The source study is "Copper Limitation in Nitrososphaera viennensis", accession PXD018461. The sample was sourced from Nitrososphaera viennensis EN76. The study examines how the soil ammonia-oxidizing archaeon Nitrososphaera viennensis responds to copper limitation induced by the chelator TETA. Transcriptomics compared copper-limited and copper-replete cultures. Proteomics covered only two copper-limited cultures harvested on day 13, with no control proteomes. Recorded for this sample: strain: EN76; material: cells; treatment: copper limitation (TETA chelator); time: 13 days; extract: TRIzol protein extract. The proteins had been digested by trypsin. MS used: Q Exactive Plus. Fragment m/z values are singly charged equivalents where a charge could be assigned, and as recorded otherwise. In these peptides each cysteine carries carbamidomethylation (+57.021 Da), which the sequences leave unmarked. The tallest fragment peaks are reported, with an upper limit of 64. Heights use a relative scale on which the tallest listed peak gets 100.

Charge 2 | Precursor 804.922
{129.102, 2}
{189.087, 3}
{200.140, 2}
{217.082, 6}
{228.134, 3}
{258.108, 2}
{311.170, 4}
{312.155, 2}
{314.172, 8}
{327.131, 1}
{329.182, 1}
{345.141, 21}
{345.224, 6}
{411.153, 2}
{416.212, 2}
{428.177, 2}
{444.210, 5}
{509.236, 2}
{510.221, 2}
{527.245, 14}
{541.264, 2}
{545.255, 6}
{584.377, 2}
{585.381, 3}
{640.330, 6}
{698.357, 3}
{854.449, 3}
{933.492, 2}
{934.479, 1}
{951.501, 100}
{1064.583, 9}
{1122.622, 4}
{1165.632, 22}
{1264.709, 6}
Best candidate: SEQVTIPGVTHDLGR (0.99)
PTMs: none; Elemental formula: C68H113N21O24; Share of listed intensity explained: 88%; Species: Nitrososphaera viennensis; Order taken from the database: S1-E2, G8-V9, T10-D12, L13-R15
Peak identities: a2 at 189.087, QV-CO internal at 200.140, b2 at 217.082, QV internal at 228.134, EQ internal at 258.108, QVT-H2O internal at 311.170, b3-H2O at 327.131, QVT internal at 329.182, b3 at 345.141, y3 at 345.224, a4 at 416.212, b4 at 444.210, b5-H2O at 527.245, b5 at 545.255, b6-H2O at 640.330, y6 at 698.357, y8 at 854.449, y9-H2O at 933.492, y9-NH3 at 934.479, y9 at 951.501, y10 at 1064.583, y11 at 1165.632, y12 at 1264.709